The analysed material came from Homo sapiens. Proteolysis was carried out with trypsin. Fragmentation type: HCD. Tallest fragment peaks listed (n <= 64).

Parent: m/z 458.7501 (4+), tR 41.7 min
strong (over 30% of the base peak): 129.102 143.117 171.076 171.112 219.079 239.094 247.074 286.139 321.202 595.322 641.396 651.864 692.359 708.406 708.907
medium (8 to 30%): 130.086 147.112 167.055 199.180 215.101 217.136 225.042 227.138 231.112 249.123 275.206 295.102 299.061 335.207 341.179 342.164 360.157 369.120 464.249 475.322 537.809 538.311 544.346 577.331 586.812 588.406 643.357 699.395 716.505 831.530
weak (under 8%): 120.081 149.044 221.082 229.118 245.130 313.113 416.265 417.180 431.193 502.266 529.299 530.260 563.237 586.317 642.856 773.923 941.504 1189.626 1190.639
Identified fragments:
147.11 y1
275.21 y2
475.32 y4
588.41 y5
716.51 y6
831.53 y7
416.27 y7 2+
537.81 y9 2+
1189.63 y10
595.32 y10 2+
651.86 y11 2+
708.41 y12 2+
773.92 y13 2+
171.11 b2
286.14 b3
417.18 b4
530.26 b5
129.10 y1-H2O
130.09 y1-NH3
529.30 y9-NH3 2+
586.32 y10-H2O 2+
586.81 y10-NH3 2+
642.86 y11-H2O 2+
699.40 y12-H2O 2+
143.12 a2
502.27 a5
215.10 internal VD
217.14 internal ML-CO
219.08 internal DM-CO
229.12 internal LD
245.13 internal ML
247.07 internal DM
360.16 internal DML
538.31 y9 2+ isotope
708.91 y12 2+ isotope
1190.64 y10 isotope
Best candidate: AVDMLLDNEDKISIKK [0.99]
Molecular formula: C79H138N20O27S; Share of listed intensity explained: 61%; Bond coverage: 12 of 15; From protein: Vacuolar protein sorting-associated protein 41 homolog (VPS41, P49754); Taxon: Homo sapiens; Observed mass: 1830.971 Da